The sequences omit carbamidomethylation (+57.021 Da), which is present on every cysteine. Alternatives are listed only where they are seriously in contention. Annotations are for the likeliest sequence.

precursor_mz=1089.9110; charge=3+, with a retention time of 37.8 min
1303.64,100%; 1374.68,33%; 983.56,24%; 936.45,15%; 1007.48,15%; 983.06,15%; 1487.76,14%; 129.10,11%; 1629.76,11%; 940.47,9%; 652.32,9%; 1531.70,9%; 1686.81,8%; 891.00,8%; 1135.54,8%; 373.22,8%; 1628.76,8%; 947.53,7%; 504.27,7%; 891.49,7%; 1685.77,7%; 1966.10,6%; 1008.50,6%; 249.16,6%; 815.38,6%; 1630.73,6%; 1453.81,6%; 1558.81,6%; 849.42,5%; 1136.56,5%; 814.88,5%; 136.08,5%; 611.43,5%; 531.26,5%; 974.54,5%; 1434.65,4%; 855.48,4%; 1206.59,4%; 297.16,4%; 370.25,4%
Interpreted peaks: 297.16 PAQ internal, 370.25 b3, 373.22 y3, 611.43 b5, 652.32 y13(2+), 849.42 y8, 855.48 b14(2+), 891.00 b15(2+), 936.45 y9, 947.53 b16(2+), 974.54 b17-NH3(2+), 983.06 b17(2+), 983.56 b17(2+) M+1, 1007.48 y10, 1135.54 y11, 1206.59 y12, 1303.64 y13, 1374.68 y14, 1453.81 b12, 1487.76 y15, 1558.81 y16
Possible identities:
  LKQKISEEQQQLQQALAPAQASSNSSTPTR (prob. 0.90)
Modifications: none; Mass error: +7.9 ppm; Matched intensity: 69%; Protein: Golgin subfamily A member 4 (GOLGA4, Q13439); Position in protein: 5-34; Species: Homo sapiens; Precursor neutral mass: 3266.711 Da; Residues whose order the peaks leave open: L1-Q3, K4-I5, S6-L12, S23-T27, P28-R30

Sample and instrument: The sample was obtained from Homo sapiens. The protein sample was treated with trypsin for digestion. Precursors were fragmented using HCD.